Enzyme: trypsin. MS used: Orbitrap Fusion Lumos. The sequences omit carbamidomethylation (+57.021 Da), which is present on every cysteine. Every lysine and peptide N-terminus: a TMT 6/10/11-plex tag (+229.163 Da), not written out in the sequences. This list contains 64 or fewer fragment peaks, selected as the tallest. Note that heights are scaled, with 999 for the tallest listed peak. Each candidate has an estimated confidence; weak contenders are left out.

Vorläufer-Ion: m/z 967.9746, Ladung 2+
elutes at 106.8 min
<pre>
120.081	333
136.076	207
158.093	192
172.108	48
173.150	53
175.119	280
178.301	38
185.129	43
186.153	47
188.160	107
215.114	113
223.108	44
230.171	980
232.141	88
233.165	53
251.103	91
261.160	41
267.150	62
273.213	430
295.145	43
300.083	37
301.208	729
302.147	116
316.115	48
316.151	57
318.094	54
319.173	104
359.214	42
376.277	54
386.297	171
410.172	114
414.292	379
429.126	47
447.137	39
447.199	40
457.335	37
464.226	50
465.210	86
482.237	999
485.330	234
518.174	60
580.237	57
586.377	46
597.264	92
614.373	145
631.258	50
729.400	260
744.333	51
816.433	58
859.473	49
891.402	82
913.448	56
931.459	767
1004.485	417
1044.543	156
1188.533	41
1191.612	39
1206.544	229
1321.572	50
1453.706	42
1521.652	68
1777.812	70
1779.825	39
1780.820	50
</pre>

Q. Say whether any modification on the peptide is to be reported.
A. Nope.

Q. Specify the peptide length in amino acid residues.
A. The peptide is 15 residues long.

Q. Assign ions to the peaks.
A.
  175.119 y1
  232.141 y2
  319.173 y3
  482.237 y4
  597.264 y5
  744.333 y6
  891.402 y7
  1004.485 y8
  1206.544 y10
  1321.572 y11
  1521.652 y13
  301.208 b1
  414.292 b2
  485.330 b3
  614.373 b4
  729.400 b5
  816.433 b6
  931.459 b7
  1044.543 b8
  1191.612 b9
  1453.706 b11
  158.093 y1-NH3
  215.114 y2-NH3
  302.147 y3-NH3
  464.226 y4-H2O
  465.210 y4-NH3
  580.237 y5-NH3
  1188.533 y10-H2O
  913.448 b7-H2O
  273.213 a1
  386.297 a2
  457.335 a3
  586.377 a4
  185.129 LA internal
  223.108 YS-CO internal
  233.165 IF-CO internal
  251.103 YS internal
  261.160 IF internal
  267.150 FF-CO internal
  295.145 FF internal
  300.083 DSD-H2O internal
  316.115 AED internal
  316.151 SDI internal
  318.094 DSD internal
  410.172 FFD internal
  447.137 EDSD internal
  120.081 imm F
  136.076 imm Y
  230.171 whole tag

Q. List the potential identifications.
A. ALAEDSDIFFDYSGR - 0.99

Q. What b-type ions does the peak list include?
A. b1, b2, b3, b4, b5, b6, b7, b8, b9 and b11.

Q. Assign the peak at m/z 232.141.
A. What appears at m/z 232.141 is y2, namely the last 2 residues (GR), charge 1+.